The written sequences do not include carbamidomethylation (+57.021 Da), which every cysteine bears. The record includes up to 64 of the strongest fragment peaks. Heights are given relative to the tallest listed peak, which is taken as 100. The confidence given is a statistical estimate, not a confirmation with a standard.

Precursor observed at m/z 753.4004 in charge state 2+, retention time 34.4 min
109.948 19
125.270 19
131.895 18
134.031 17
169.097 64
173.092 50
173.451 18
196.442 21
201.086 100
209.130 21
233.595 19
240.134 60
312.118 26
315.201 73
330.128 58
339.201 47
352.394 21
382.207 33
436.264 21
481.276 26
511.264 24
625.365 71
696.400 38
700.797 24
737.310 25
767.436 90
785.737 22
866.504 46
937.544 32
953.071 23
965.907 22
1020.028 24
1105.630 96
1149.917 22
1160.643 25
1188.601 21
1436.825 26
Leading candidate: AEEAPAAVAAPAAAPAK
Conf.: secure, 99%
PTMs: none
Error: -1.5 ppm
Share of listed intensity explained: 64%
Cleavages seen: 9 of 16
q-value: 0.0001
Protein match: Histone H1 (A0A671WRX3)
Location: 2-18
Precursor neutral mass: 1504.786 Da
Peaks accounted for: 201.09: b2; 1105.63: y13; 767.44: y9; 315.20: y3; 625.37: y7; 169.10: int. AP; 240.13: int. APA; 330.13: b3; 173.09: a2; 339.20: int. PAAV; 866.50: y10; 696.40: y8; 937.54: y11; 481.28: int. PAAVAA; 312.12: b3-H2O

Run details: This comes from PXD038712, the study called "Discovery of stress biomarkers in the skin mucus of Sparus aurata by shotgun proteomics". The analysed material came from Sparus aurata. Recorded for this sample: material: skin mucus; treatment: hypoxia. Digestion: trypsin. The data come from Q Exactive.